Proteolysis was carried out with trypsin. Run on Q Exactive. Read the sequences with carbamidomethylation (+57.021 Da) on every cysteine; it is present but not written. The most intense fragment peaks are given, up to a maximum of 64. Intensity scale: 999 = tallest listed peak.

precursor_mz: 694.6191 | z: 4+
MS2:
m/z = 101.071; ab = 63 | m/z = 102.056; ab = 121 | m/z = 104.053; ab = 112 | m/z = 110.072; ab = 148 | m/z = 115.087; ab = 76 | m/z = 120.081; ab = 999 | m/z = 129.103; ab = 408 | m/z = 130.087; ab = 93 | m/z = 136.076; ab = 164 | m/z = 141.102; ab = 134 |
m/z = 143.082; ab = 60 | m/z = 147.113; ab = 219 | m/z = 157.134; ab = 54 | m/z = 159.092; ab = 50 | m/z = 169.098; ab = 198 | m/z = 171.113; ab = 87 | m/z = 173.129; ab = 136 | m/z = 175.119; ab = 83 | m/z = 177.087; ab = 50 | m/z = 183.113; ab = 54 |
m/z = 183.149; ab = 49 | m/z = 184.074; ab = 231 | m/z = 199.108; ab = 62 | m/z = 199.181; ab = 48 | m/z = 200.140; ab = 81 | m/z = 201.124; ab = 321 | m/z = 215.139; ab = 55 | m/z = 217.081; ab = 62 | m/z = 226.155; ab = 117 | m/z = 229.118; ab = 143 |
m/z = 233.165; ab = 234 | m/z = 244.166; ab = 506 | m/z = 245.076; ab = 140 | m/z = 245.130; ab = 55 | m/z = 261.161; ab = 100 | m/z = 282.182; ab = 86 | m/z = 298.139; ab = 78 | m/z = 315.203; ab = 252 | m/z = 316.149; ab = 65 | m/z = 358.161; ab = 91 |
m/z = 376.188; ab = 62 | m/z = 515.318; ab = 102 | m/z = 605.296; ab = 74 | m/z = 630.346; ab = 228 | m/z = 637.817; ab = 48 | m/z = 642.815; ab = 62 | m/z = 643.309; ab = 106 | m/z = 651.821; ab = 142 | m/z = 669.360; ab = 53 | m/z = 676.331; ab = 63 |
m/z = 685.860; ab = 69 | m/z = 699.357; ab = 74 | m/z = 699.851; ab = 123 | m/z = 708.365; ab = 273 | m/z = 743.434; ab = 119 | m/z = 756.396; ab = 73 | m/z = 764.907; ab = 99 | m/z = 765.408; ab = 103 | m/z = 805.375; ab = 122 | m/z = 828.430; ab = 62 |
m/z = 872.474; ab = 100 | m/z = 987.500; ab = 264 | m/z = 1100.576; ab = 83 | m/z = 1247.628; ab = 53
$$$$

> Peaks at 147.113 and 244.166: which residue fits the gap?
The two peaks differ by 97.053; this matches proline (P), residue mass 97.053.

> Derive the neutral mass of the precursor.
The m/z less the proton mass (1.00728), all multiplied by 4, is 2774.447 Da.

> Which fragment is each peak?
147.113 is y1 +K; 244.166 is y2 +P; 315.203 is y3 +A; 515.318 is y5 +SI; 630.346 is y6 +D; 743.434 is y7 +I; 872.474 is y8 +E; 987.500 is y9 +D; 1100.576 is y10 +I; 200.140 is b2 +KA; 605.296 is b5 +FEE; 676.331 is b6 +A; 805.375 is b7 +E; 651.821 is b12^2; 708.365 is b13^2 +I; 764.907 is b14^2 +I; 129.103 is y1-18; 130.087 is y1-17; 226.155 is y2-18; 183.113 is b2-17; 642.815 is b12-18^2; 643.309 is b12-17^2; 699.357 is b13-18^2; 699.851 is b13-17^2; 756.396 is b14-17^2; 141.102 is int PA-28; 169.098 is int PA; 173.129 is int SI-28; 201.124 is int SI; 217.081 is int DE-28; 229.118 is int ID; 233.165 is int IF-28; 245.076 is int DE; 261.161 is int IF; 282.182 is int PAI; 298.139 is int IDS-18; 316.149 is int IDS; 358.161 is int IDE; 376.188 is int FID; 102.056 is E immonium; 120.081 is F immonium; 765.408 is b14^2 isotope

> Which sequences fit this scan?
KAFEEAEKNSPAIIFIDEIDSIAPK 0.99